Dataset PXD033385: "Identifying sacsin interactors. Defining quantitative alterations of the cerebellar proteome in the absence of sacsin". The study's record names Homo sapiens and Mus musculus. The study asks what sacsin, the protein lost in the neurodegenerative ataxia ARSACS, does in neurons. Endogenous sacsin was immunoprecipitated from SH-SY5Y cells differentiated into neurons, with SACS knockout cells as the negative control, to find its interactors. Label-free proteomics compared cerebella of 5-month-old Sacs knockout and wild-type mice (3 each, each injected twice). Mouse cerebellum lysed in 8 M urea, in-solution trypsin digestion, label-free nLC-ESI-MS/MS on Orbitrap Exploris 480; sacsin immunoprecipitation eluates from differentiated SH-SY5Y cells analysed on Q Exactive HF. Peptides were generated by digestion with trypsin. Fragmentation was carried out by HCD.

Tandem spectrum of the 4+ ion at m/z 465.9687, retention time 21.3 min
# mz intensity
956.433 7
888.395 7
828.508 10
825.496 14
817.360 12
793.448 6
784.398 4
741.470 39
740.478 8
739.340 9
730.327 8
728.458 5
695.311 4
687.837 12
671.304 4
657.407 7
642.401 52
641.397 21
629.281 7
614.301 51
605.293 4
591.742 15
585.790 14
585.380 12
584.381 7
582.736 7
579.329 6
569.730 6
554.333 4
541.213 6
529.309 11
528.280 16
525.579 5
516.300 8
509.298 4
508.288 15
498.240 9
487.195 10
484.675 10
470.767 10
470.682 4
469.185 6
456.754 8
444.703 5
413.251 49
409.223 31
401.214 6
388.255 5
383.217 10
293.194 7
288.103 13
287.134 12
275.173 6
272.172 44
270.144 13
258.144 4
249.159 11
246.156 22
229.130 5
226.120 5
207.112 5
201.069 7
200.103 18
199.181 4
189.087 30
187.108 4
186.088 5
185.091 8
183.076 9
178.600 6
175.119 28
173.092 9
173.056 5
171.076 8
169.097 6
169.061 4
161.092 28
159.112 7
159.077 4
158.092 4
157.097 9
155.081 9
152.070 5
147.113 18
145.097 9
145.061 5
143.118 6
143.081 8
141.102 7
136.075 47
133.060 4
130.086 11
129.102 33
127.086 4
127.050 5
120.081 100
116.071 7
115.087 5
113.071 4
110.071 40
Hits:
* AQSPCFGDDDPAKKEPR: near certain
Mods: none
Share of listed intensity explained: 37%
Measured neutral mass: 1859.846 Da
Order taken from the database: A1-Q2, P11-A12
Peak labels: {"175.119": "y1", "272.172": "y2", "401.214": "y3", "529.309": "y4", "657.407": "y5", "825.496": "y7", "413.251": "y7(2+)", "470.767": "y8(2+)", "528.280": "y9(2+)", "585.790": "y10(2+)", "614.301": "y11(2+)", "687.837": "y12(2+)", "739.340": "y13(2+)", "525.579": "y14(3+)", "200.103": "b2", "287.134": "b3", "487.195": "b5", "158.092": "y1-17", "605.293": "y11-18(2+)", "730.327": "y13-18(2+)", "183.076": "b2-17", "469.185": "b5-18", "288.103": "internal SPC", "554.333": "internal PAKKE", "120.081": "Imm-F"}